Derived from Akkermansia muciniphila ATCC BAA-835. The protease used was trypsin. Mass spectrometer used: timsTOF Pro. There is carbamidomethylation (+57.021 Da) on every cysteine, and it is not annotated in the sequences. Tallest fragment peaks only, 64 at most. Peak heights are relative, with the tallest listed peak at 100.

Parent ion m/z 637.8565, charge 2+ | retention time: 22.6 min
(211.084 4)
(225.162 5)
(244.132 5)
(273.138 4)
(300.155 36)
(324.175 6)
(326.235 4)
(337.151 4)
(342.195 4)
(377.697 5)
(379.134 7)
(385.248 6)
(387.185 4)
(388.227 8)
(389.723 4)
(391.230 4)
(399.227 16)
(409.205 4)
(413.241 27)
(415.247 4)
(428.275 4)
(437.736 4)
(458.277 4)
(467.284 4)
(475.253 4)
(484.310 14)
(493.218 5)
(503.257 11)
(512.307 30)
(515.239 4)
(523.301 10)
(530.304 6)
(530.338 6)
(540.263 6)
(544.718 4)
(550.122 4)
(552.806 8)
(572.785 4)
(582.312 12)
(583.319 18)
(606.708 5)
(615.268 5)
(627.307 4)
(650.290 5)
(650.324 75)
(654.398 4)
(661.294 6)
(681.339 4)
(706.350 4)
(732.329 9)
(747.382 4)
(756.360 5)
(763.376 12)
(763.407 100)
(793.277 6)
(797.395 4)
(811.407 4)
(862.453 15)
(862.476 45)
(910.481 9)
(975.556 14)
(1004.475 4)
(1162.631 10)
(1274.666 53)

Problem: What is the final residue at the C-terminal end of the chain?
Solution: The residue is arginine (R).

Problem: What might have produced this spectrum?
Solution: LGELVLFDVNR [0.90]; else LGELVIFDVNR [0.10]

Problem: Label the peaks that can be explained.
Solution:
ion	m/z
y3	388.227
y4	503.257
y5	650.324
y6	763.407
y7	862.476
y8	975.556
y9^2+	552.806
b3	300.155
b4	413.241
b5	512.307
a5	484.310
int(VLFD)	475.253

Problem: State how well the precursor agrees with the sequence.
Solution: Theoretical m/z 637.8588; mass error -3.6 ppm.

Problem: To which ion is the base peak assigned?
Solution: Identity of m/z 763.407: y6 - the last 6 residues (LFDVNR), charge 1+.

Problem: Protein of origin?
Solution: Formylglycine-generating enzyme family protein (Amuc_1290, B2URM9), residues 445 to 455.